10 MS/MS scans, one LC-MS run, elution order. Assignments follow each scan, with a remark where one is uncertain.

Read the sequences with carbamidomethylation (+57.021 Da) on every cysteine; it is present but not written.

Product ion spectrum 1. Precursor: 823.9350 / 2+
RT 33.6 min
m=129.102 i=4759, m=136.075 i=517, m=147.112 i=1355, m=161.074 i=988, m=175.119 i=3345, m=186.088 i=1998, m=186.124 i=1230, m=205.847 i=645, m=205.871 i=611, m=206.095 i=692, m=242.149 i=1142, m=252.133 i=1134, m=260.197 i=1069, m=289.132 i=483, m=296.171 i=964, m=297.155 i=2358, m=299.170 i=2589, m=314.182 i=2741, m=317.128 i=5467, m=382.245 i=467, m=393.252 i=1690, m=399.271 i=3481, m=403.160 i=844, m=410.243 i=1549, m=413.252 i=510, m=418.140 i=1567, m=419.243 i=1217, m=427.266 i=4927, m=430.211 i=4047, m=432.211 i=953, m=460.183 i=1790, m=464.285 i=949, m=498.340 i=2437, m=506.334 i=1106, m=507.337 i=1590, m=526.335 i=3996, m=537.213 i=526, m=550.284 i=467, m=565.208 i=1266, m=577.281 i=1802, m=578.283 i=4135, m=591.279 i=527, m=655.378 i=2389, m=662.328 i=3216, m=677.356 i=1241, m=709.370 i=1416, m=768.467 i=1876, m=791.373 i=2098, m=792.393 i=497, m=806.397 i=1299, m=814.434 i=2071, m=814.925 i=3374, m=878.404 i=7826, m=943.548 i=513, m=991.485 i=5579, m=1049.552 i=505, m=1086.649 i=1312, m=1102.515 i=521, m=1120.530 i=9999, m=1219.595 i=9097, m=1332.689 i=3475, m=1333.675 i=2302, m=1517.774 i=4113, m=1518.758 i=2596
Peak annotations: 175.119 is y(1) +R, 419.243 is y(3) +LM, 662.328 is y(6) +GGE, 791.373 is y(7) +E, 878.404 is y(8) +S, 991.485 is y(9) +I, 1120.530 is y(10) +E, 1219.595 is y(11) +V, 1332.689 is y(12) +I, 1517.774 is y(14) +GQ, 186.124 is b(2) +KG, 314.182 is b(3) +Q, 427.266 is b(4) +I, 526.335 is b(5) +V, 655.378 is b(6) +E, 768.467 is b(7) +I, 289.132 is y(2)-17, 1102.515 is y(10)-18, 296.171 is b(3)-18, 297.155 is b(3)-17, 410.243 is b(4)-17, 399.271 is a(4), 498.340 is a(5), 814.434 is prec-18^2, 814.925 is prec-17^2, 186.088 is internal GQ, 242.149 is internal QI, 299.170 is internal GQI
Possible identities: {"KGQIVEISEGGELMR via the M+1 peak": "secure, 99%"}
Cleavages seen: 11 of 14 | Taxon: Psylliodes chrysocephalus

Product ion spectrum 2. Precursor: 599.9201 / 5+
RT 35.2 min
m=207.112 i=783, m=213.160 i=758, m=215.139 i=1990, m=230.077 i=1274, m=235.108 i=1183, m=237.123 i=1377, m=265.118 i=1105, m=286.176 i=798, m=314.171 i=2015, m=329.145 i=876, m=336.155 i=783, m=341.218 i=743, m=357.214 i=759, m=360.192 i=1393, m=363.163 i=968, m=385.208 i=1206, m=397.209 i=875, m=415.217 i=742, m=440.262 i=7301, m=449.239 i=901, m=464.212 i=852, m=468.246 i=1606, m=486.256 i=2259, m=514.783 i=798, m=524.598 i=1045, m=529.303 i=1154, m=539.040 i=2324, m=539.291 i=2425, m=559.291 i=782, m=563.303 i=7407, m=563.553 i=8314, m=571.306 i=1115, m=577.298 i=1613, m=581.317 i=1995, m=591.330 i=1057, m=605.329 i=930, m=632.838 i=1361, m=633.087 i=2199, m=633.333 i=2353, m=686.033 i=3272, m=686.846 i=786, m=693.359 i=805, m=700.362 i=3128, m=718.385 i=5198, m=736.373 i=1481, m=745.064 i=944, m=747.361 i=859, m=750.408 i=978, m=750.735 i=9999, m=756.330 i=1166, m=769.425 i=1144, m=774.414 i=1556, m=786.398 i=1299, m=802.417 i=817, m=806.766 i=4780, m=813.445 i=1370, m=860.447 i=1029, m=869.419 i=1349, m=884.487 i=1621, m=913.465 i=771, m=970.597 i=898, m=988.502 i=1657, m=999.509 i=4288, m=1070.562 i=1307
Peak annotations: 440.262 is y(4), 571.306 is y(10)^2, 686.033 is y(18)^3, 718.385 is y(19)^3 +P, 750.735 is y(20)^3 +P, 774.414 is y(21)^3 +A, 806.766 is y(22)^3 +P, 215.139 is b(2) +IT, 449.239 is b(4) +YA, 577.298 is b(5) +Q, 360.192 is b(3)-18, 559.291 is b(5)-18, 336.155 is internal TYA, 464.212 is internal TYAQ
Possible identities: {"ITYAQPAPPPQRPAHLDFDVPSRPAPR via the M+1 peak": "probable, 90%"}
Cleavages seen: 9 of 26 | Taxon: Psylliodes chrysocephalus

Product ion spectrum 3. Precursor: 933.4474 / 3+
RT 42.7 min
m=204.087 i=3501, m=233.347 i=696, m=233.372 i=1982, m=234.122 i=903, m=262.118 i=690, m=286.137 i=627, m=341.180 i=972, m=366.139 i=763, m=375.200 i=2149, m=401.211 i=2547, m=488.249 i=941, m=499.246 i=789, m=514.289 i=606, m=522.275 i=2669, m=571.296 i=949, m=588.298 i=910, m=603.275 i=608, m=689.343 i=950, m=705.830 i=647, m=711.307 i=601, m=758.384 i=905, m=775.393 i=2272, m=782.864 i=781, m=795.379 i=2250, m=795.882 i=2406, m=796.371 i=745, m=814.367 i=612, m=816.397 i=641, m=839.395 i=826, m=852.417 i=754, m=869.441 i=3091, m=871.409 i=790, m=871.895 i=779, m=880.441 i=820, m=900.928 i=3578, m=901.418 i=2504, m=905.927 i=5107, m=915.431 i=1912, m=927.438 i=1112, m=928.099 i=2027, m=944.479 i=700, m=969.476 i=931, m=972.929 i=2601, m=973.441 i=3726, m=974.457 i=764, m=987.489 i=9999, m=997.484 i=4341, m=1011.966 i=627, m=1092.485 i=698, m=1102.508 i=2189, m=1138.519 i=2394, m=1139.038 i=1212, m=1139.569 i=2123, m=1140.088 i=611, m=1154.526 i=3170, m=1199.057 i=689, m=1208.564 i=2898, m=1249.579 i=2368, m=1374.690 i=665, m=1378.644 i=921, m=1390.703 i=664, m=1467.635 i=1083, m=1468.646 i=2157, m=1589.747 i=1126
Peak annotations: 401.211 is y(3) +PER, 514.289 is y(4) +L, 987.489 is y(8), 1102.508 is y(9) +D, 1249.579 is y(10) +F, 689.343 is y(11)^2 +K, 1589.747 is y(13) +PD, 795.379 is y(13)^2, 852.417 is y(14)^2 +N, 900.928 is y(15)^2 +P, 1138.519 is y(19)^2, 522.275 is b(4), 997.484 is b(8), 499.246 is b(8)^2, 1208.564 is b(10) +PN, 905.927 is b(15)^2, 1011.966 is b(17)^2 +PD, 1199.057 is b(20)^2 +NFL, 758.384 is y(6)-17, 969.476 is y(8)-18, 973.441 is y(16)-18^2, 816.397 is b(7)-18, 839.395 is b(14)-18^2, 927.438 is prec-17^3, 234.122 is internal NF-28, 262.118 is internal NF, 341.180 is internal PDK, 375.200 is internal NFL, 488.249 is internal PDKF, 603.275 is internal PDKFD, 795.882 is y(13)^2 M+1
Possible identities: {"IHRDPNTYPNPDKFDPDNFLPER via the M+1 peak": "secure, 99%"}
Cleavages seen: 11 of 22 | Taxon: Psylliodes chrysocephalus

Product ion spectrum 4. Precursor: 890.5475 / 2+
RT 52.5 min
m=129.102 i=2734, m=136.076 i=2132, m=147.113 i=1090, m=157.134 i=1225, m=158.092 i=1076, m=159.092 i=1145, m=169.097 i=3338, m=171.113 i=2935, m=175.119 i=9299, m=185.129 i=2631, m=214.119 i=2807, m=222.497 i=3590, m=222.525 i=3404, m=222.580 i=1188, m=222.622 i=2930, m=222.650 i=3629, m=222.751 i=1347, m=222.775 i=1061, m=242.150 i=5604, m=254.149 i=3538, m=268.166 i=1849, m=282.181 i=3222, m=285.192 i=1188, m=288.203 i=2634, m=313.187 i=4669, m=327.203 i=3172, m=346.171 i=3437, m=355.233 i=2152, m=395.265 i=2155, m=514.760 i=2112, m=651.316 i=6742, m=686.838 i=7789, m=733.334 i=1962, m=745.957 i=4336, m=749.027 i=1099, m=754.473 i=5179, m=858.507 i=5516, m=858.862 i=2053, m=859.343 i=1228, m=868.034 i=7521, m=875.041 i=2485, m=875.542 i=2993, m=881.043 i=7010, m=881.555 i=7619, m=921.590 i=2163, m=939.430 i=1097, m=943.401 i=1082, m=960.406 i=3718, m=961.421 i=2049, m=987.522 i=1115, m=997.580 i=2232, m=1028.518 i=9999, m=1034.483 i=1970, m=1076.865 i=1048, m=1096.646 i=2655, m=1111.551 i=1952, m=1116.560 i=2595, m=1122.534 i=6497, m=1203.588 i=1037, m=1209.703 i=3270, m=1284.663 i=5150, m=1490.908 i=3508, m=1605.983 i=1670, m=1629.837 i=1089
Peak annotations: 175.119 is y(1) +R, 858.507 is y(8), 754.473 is y(14)^2, 921.590 is b(9), 158.092 is y(1)-17, 346.171 is y(3)-17, 997.580 is y(9)-17, 1096.646 is y(10)-17, 1490.908 is y(14)-17, 745.957 is y(14)-17^2, 254.149 is b(3)-18, 881.043 is prec-18^2, 282.181 is internal IPA, 395.265 is internal IPAI
Possible identities: {"GTIPAIIVRPSVVISTR via the M+1 peak": "uncertain, 60%"}

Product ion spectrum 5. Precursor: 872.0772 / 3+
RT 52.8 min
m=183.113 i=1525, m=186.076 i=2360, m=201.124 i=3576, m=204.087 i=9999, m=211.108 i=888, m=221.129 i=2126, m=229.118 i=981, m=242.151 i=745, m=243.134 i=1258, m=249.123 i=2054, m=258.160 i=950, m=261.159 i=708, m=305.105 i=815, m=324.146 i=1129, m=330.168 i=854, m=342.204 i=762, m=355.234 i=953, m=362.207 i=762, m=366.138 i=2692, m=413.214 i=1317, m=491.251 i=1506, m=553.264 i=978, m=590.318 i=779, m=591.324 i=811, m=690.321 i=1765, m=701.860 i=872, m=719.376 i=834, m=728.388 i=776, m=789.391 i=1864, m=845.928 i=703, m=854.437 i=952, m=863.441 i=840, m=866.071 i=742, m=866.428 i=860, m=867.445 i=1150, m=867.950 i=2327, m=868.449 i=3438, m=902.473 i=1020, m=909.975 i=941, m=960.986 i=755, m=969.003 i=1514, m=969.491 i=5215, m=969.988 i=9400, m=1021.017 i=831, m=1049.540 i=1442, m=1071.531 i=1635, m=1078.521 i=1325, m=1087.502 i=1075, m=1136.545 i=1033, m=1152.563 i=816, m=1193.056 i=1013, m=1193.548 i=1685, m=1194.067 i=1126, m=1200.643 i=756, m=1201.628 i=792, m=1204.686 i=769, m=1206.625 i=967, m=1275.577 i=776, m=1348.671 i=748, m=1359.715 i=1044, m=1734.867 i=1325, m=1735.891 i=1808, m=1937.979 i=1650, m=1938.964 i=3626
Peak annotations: 553.264 is y(5), 690.321 is y(6) +H, 789.391 is y(7) +V, 902.473 is y(8) +I, 1049.540 is y(9) +F, 1021.017 is y(18)^2, 1078.521 is y(19)^2 +N(+0.98), 1193.056 is y(21)^2 +ND, 229.118 is b(2) +EV, 211.108 is b(2)-18, 201.124 is a(2), 866.071 is prec-17^3, 1193.548 is y(21)^2 M+1
Possible identities: {"EVNDN(+0.98)GFSNEKDTIFIVHGFSDK via the M+1 peak": "probable, 85%"}
Cleavages seen: 8 of 22 | Taxon: Psylliodes chrysocephalus

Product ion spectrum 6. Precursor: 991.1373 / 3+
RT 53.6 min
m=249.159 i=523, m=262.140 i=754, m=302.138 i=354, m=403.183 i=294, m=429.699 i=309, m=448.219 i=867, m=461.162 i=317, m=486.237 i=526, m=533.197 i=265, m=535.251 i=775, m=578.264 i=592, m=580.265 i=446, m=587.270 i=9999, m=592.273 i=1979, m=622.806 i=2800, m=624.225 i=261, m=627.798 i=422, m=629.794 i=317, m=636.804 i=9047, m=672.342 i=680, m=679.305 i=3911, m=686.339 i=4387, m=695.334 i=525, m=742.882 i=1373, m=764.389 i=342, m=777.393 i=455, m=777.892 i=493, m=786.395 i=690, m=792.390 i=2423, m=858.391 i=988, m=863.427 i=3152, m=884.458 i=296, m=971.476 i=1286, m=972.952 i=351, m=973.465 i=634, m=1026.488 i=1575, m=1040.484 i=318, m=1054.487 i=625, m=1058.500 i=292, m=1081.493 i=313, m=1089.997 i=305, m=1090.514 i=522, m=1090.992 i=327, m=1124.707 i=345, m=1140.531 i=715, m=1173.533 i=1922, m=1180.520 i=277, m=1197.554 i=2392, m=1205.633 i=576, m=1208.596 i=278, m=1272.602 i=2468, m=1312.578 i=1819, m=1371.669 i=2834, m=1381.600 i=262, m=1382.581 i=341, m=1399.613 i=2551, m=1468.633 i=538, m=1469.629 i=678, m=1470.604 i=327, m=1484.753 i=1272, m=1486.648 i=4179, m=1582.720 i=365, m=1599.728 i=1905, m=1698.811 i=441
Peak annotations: 262.140 is y(2) +DK, 448.219 is y(3) +W, 535.251 is y(4) +S, 592.273 is y(5) +G, 679.305 is y(6) +S, 792.390 is y(7) +L, 863.427 is y(8) +A, 1026.488 is y(9) +Y, 1140.531 is y(10) +N, 1197.554 is y(11) +G, 1312.578 is y(12) +D, 1399.613 is y(13) +S, 1486.648 is y(14) +S, 1599.728 is y(15) +L, 1698.811 is y(16) +V, 858.391 is b(7), 429.699 is b(7)^2, 971.476 is b(8) +I, 486.237 is b(8)^2, 1058.500 is b(9) +S, 1173.533 is b(10) +D, 587.270 is b(10)^2, 1272.602 is b(11) +V, 636.804 is b(11)^2, 1371.669 is b(12) +V, 686.339 is b(12)^2, 1484.753 is b(13) +L, 742.882 is b(13)^2, 786.395 is b(14)^2 +S, 972.952 is b(18)^2, 1054.487 is b(19)^2 +Y, 1180.520 is y(11)-17, 1381.600 is y(13)-18, 1382.581 is y(13)-17, 1468.633 is y(14)-18, 1469.629 is y(14)-17, 578.264 is b(10)-18^2, 627.798 is b(11)-18^2, 777.393 is b(14)-18^2, 1081.493 is b(20)-17^2, 249.159 is a(2), 403.183 is internal LSSD, 777.892 is b(14)-18^2 M+1
Possible identities: {"LYGHSHYISDVVLSSDGNYALSGSWDK via the M+1 peak": "secure, 99%"}
Cleavages seen: 19 of 26 | Taxon: Psylliodes chrysocephalus

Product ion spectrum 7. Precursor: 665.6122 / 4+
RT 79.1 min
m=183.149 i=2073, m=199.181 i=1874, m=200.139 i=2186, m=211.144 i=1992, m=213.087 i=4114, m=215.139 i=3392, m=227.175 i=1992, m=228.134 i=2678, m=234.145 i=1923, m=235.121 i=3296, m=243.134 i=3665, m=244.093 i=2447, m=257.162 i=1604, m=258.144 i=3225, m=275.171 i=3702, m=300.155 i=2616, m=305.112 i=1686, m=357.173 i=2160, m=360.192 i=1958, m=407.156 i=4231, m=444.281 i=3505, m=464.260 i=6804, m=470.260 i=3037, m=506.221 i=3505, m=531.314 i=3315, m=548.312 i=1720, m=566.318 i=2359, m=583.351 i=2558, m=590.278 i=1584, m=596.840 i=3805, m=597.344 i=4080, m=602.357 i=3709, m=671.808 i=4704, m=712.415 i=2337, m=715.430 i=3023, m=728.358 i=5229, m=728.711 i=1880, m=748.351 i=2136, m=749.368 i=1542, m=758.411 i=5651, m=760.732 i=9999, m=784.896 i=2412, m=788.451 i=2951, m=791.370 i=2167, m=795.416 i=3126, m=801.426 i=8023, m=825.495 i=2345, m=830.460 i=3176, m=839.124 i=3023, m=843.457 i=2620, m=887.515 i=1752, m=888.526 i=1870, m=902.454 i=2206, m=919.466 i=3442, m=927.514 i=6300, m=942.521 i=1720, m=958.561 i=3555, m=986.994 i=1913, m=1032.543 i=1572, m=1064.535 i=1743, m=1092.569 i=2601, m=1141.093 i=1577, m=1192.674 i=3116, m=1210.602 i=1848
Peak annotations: 275.171 is y(2) +QK, 788.451 is y(7), 887.515 is y(8) +V, 958.561 is y(9) +A, 548.312 is y(10)^2 +H, 1192.674 is y(11) +P, 596.840 is y(11)^2, 257.162 is y(2)-18, 258.144 is y(2)-17, 597.344 is y(11)^2 M+1, 888.526 is y(8) M+1
Possible identities: {"AAIECFGFIKDVIPHAVALLTDQK via the M+3 peak": "probable, 90%"}
Cleavages seen: 6 of 23 | Taxon: Psylliodes chrysocephalus

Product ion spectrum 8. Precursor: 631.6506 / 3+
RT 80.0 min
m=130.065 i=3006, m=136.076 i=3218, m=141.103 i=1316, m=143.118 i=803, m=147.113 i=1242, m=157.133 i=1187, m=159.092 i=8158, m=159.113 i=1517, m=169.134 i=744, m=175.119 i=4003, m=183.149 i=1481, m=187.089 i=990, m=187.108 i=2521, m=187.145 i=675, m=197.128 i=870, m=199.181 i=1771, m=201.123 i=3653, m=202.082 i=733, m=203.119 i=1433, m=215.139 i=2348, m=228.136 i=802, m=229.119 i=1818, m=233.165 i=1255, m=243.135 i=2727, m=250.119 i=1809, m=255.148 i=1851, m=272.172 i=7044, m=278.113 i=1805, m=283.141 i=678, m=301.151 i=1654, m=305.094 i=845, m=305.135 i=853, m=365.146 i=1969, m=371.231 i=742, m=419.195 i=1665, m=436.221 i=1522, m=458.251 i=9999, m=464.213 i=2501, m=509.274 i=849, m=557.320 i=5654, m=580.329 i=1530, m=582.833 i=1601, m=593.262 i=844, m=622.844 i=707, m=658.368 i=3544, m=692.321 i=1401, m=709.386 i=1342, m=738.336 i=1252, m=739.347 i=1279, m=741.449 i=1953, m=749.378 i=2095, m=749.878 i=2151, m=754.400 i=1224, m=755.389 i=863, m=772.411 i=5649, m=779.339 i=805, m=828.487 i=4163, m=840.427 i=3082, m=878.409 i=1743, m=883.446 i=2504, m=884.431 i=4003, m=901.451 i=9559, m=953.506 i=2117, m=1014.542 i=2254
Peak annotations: 175.119 is y(1) +R, 272.172 is y(2) +P, 458.251 is y(3) +W, 557.320 is y(4) +V, 658.368 is y(5) +T, 772.411 is y(6) +N, 901.451 is y(7) +E, 1014.542 is y(8) +I, 187.108 is b(2) +VS, 301.151 is b(3) +N, 464.213 is b(4) +Y, 692.321 is b(6) +VE, 878.409 is b(7) +W, 255.148 is y(2)-17, 754.400 is y(6)-18, 755.389 is y(6)-17, 883.446 is y(7)-18, 884.431 is y(7)-17, 283.141 is b(3)-18, 159.113 is a(2), 436.221 is a(4), 201.123 is internal TV, 202.082 is internal SN, 215.139 is internal IE-28, 229.119 is internal VE, 243.135 is internal IE, 250.119 is internal NY-28, 278.113 is internal NY, 365.146 is internal SNY, 136.076 is Imm-Y, 159.092 is Imm-W
Possible identities: {"VSNYVEWIENTVWPR via the M+1 peak": "secure, 99%"}
Cleavages seen: 12 of 14 | Taxon: Psylliodes chrysocephalus

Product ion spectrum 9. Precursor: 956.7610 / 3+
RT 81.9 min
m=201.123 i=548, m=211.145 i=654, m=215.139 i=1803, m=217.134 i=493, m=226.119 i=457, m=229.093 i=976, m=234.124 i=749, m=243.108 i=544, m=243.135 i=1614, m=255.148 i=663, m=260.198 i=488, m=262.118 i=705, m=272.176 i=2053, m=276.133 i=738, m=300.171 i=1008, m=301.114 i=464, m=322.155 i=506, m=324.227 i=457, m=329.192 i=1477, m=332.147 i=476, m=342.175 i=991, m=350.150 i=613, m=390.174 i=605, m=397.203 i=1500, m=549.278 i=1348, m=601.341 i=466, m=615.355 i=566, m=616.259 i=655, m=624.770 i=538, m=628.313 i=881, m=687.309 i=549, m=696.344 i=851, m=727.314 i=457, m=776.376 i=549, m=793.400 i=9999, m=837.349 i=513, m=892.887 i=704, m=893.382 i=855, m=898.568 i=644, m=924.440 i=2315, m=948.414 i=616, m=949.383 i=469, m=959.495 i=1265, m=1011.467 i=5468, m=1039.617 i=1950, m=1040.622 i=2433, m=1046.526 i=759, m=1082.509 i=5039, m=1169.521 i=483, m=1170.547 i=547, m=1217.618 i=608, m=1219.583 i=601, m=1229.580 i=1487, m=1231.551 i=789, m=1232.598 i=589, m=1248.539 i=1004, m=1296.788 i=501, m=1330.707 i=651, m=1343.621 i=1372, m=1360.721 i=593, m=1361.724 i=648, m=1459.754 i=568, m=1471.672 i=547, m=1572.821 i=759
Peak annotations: 272.176 is y(2) +PR, 329.192 is y(3) +G, 549.278 is y(5) +GY, 696.344 is y(6) +F, 793.400 is y(7) +P, 397.203 is y(7)^2, 924.440 is y(8) +M, 1011.467 is y(9) +S, 1082.509 is y(10) +A, 1229.580 is y(11) +F, 1343.621 is y(12) +N, 1471.672 is y(13) +Q, 300.171 is b(2) +WL, 687.309 is b(6), 948.414 is b(9) +GGF, 1248.539 is b(12) +GNE, 255.148 is y(2)-17, 776.376 is y(7)-17, 727.314 is b(7)-17, 201.123 is internal LS, 234.124 is internal NF-28, 243.108 is internal QN, 262.118 is internal NF, 276.133 is internal FQ, 301.114 is internal NDA
Possible identities: {"WLSNDAGGFGNEFQNFASMPFGYGPR via the M+2 peak": "secure, 98%"}
Cleavages seen: 15 of 25

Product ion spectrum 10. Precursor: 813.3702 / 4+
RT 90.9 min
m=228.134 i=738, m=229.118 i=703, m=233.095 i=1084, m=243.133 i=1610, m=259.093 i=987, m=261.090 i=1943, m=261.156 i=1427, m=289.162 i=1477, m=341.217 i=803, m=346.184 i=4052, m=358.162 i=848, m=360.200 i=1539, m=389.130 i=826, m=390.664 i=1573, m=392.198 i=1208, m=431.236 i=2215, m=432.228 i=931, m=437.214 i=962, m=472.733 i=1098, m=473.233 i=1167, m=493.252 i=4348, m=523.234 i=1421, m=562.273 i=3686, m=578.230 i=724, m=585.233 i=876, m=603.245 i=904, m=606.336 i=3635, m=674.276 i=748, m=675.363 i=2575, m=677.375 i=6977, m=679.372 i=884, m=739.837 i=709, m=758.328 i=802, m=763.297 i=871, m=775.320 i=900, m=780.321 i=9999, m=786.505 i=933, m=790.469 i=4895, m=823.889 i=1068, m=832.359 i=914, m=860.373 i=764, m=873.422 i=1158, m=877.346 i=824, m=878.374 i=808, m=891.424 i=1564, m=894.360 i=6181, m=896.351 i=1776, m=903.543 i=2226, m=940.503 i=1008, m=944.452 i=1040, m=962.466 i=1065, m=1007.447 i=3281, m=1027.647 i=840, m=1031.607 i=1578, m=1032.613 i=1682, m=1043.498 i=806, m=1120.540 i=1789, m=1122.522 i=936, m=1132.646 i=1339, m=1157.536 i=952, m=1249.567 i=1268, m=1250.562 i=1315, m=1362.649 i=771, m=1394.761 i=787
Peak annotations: 261.156 is y(2) +NK, 392.198 is y(3) +M, 523.234 is y(4) +M, 780.321 is y(6) +PC, 390.664 is y(6)^2, 894.360 is y(7) +N, 1007.447 is y(8) +L, 1120.540 is y(9) +L, 1249.567 is y(10) +E, 1362.649 is y(11) +L, 360.200 is b(3) +IVM(+15.99), 431.236 is b(4) +A, 562.273 is b(5) +M, 675.363 is b(6) +I, 891.424 is b(8) +DT, 962.466 is b(9) +A, 763.297 is y(6)-17, 877.346 is y(7)-17, 873.422 is b(8)-18, 944.452 is b(9)-18, 228.134 is internal LN, 229.118 is internal ID, 233.095 is internal EM-28, 243.133 is internal LE, 259.093 is internal EE, 261.090 is internal EM, 341.217 is internal LLN, 358.162 is internal VEE, 389.130 is internal PCM, 1250.562 is y(10) M+1
Possible identities: {"IVM(+15.99)AMIDTACSSTVEEMLELLNPCMMNK via the M+3 peak": "probable, 95%", "IVMAM(+15.99)IDTACSSTVEEMLELLNPCMMNK via the M+3 peak": "outside chance, 5%"}
Same sequence; the site is what is uncertain.
Cleavages seen: 15 of 27 | Taxon: Psylliodes chrysocephalus

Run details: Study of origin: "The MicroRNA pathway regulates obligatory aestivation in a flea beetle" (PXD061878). Biological source: Psylliodes chrysocephalus. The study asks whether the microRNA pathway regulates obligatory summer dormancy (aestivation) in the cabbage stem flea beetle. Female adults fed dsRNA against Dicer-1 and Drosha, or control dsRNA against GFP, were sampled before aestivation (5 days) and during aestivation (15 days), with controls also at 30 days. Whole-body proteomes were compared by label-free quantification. Conditions of this sample: material: whole body, adult females (pool of 4). Protein digestion was performed with trypsin. The mass spectrometer used was Q Exactive, with HCD as the fragmentation method.